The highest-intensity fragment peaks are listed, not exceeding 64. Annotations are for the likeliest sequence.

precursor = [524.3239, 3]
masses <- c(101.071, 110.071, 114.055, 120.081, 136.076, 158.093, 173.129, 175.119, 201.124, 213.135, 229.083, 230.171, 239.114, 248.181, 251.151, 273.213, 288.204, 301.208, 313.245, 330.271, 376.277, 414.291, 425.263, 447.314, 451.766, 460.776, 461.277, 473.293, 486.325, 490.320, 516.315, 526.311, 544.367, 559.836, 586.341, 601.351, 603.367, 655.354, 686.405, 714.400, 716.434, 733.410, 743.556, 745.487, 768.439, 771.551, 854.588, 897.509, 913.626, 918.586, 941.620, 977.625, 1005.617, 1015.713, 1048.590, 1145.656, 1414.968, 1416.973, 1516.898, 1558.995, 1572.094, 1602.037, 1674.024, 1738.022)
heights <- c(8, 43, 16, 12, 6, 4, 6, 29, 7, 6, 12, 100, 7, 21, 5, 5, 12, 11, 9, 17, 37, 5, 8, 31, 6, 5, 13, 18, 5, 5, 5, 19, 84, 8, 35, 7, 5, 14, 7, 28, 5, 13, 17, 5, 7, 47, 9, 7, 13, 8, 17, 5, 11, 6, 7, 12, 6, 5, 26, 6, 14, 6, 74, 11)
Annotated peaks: y1 +K(+229.16) 376.277, y2 +A 447.314, y3 +P 544.367, b1 +(+42.01)-A 114.055, b2 +D 229.083, b3 +K(+229.16) 586.341, b4 +Q 714.400, a4 686.405, internal DK(+229.16)Q 601.351, imm. Q 101.071, whole tag 230.171
ID: (+42.01)-ADK(+229.16)QISLPAK(+229.16)
Confidence in the match: 0.99
Lower-ranked matches: none
Mods: acetylation on the N-terminus, a TMT 6/10/11-plex tag on K3 and a TMT 6/10/11-plex tag on K10; Precursor mass error: +0.2 ppm; Share of listed intensity explained: 36%; Backbone bonds with an ion: 7 of 9; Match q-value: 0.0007; Protein match: Mitochondrial glutamate carrier 1 (SLC25A22, Q9H936); Location: 2-11; Organism: Homo sapiens; Measured neutral mass: 1569.950 Da; Residues whose order the peaks leave open: I5-L7

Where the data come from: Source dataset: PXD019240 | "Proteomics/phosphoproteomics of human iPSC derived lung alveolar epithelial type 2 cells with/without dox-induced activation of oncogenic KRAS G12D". The sample derives from Homo sapiens. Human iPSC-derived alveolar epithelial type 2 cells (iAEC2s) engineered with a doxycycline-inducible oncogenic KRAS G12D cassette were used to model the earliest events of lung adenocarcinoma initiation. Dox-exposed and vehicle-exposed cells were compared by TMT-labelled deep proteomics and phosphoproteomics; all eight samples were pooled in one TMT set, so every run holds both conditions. Proteins were proteolysed with trypsin. MS/MS acquired on Q Exactive HF-X. The peak lists were processed by MaxQuant, which moves fragments of known charge to their 1+ m/z.